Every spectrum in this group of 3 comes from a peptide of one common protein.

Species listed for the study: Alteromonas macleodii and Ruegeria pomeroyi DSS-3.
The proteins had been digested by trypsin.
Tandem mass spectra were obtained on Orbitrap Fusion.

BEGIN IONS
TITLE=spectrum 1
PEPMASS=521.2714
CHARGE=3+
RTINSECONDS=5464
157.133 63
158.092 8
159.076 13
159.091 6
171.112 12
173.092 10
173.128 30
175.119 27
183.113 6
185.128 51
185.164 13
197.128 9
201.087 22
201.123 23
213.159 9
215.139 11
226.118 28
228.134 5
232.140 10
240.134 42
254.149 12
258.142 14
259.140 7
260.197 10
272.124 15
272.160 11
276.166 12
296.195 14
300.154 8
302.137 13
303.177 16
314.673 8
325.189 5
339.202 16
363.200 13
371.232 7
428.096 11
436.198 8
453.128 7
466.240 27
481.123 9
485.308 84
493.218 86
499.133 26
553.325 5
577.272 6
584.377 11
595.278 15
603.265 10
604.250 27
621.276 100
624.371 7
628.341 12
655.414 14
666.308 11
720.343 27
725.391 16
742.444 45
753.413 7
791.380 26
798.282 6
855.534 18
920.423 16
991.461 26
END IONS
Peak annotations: 175.119 y1, 276.166 y2, 436.198 y3, 493.218 y4, 621.276 y5, 720.343 y6, 791.380 y7, 920.423 y8, 991.461 y9, 159.076 b2, 258.142 b3, 371.232 b4, 158.092 y1-NH3, 259.140 y2-NH3, 603.265 y5-H2O, 604.250 y5-NH3, 302.137 y5-H2O++, 240.134 b3-H2O, 624.371 b7-H2O, 753.413 b8-H2O, 254.149 internal TVA-H2O, 272.124 internal AEA, 272.160 internal TVA, 300.154 internal VAE
First choice: GTVLTVAEAVQGC[Carbamidomethyl]TR (very high, 99%)
Likely also present: ALLSAVPQLK (2+, m/z 520.33): 185.128 b2, 260.197 y2, 485.308 y4, 584.377 y5, 655.414 y6, 742.444 y7, 855.534 y8

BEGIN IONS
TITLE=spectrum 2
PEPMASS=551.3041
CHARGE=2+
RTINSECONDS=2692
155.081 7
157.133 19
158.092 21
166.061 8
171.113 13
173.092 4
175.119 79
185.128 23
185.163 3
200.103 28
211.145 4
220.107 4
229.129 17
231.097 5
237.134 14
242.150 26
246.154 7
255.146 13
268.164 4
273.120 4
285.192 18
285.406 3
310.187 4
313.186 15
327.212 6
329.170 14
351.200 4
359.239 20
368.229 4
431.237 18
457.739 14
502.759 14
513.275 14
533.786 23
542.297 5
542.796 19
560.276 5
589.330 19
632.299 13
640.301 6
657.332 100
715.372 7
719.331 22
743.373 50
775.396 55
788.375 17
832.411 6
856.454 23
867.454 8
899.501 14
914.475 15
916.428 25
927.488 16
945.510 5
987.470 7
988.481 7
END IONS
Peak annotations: 175.119 y1, 246.154 y2, 359.239 y3, 589.330 y5, 775.396 y7, 171.113 b2, 327.212 b3, 513.275 b5, 743.373 b7, 856.454 b8, 927.488 b9, 158.092 y1-NH3, 229.129 y2-NH3, 914.475 y8-NH3, 457.739 y8-NH3++, 310.187 b3-NH3, 715.372 a7, 542.297 p-H2O++, 542.796 p-NH3++, 231.097 internal ET
First choice: GLRGETELAR (very high, 99%)
Likely also present: LAGAMPEGQAR (2+, m/z 550.78): 185.128 b2, 242.150 b3, 313.186 b4, 431.237 y4, 560.276 y5, 657.332 y6, 788.375 y7, 916.428 y9, 987.470 y10

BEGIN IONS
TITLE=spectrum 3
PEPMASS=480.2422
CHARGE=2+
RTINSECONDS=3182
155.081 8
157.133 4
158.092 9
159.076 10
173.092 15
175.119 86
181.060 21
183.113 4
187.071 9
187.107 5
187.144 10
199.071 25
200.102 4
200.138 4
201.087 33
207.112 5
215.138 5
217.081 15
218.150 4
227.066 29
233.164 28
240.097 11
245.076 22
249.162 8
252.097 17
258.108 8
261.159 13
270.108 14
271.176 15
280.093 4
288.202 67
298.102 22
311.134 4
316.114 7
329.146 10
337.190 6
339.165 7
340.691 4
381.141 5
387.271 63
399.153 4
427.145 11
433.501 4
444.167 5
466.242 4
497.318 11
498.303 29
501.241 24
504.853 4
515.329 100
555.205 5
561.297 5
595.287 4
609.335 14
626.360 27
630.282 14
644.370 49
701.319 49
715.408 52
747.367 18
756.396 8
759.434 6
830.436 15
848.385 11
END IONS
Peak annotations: 175.119 y1, 288.202 y2, 387.271 y3, 515.329 y4, 644.370 y5, 715.408 y6, 830.436 y7, 245.076 b2, 316.114 b3, 158.092 y1-NH3, 271.176 y2-NH3, 497.318 y4-H2O, 498.303 y4-NH3, 626.360 y5-H2O, 227.066 b2-H2O, 298.102 b3-H2O, 427.145 b4-H2O, 555.205 b5-H2O, 217.081 a2, 159.076 internal DA-CO, 173.092 internal AE-CO, 187.071 internal DA, 201.087 internal AE, 240.097 internal EQ-H2O, 258.108 internal EQ, 311.134 internal AEQ-H2O, 329.146 internal AEQ
First choice: EDAEQVLR (very high, 99%)

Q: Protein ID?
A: Peptidoglycan binding domain protein (SPO1354, Q5LTQ9, Ruegeria pomeroyi).

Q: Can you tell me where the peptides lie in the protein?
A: EDAEQVLR (132-139), GTVLTVAEAVQGCTR (454-468), GLRGETELAR (542-551).

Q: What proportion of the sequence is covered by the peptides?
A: A total of 33 of 639 residues (5%).